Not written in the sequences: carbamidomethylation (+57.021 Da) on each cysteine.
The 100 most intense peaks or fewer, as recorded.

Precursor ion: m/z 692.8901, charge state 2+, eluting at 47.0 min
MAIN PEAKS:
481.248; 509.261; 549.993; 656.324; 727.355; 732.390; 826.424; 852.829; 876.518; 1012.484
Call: (pyro)-QLFHFAVADLLK, very likely, 90%
Modifications: cyclisation to pyroglutamate on the N-terminus
Formula: C68H101N15O16
Error: +7.6 ppm
Matched intensity: 60%
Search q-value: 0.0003
Residues whose order the peaks leave open: Q1-H4, A8-D9, L10-K12
Ion assignments: 1012.48 -> b9; 727.36 -> b6; 656.32 -> b5; 826.42 -> b7; 876.52 -> y8

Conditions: The analysed material came from Arabidopsis thaliana. Digest: trypsin. Acquisition was done on Q Exactive.